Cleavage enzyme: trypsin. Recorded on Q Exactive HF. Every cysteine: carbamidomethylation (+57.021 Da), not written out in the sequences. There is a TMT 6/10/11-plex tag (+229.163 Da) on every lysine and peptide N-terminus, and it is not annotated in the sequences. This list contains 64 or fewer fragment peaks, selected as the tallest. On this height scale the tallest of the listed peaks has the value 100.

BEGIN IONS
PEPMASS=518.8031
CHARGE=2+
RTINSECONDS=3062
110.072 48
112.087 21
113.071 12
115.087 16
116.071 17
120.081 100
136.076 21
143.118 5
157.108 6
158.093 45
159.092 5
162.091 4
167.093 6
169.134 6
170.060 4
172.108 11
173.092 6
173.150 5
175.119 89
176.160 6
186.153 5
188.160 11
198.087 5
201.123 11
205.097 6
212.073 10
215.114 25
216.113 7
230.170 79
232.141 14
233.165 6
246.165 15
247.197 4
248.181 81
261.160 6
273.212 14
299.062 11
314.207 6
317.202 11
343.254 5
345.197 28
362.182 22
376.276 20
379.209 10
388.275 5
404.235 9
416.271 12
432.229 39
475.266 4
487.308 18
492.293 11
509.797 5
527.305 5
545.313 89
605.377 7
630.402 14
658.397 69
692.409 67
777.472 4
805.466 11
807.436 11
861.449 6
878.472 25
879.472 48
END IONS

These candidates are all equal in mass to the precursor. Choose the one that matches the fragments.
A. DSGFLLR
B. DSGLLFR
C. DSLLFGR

Answer: C
How many b and y ions does each candidate match? 5 for A, 5 for B and 11 for C.

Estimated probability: 99%
Explained peaks:
175.119,y1
232.141,y2
379.209,y3
492.293,y4
605.377,y5
692.409,y6
345.197,b1
432.229,b2
545.313,b3
658.397,b4
805.466,b5
157.108,y1-H2O
158.093,y1-NH3
215.114,y2-NH3
362.182,y3-NH3
475.266,y4-NH3
527.305,b3-H2O
317.202,a1
404.235,a2
630.402,a4
777.472,a5
509.797,p-H2O++
201.123,internal SL
205.097,internal FG
233.165,internal LF-CO
261.160,internal LF
314.207,internal SLL
112.087,R-NH3 immonium
120.081,F immonium
230.170,whole tag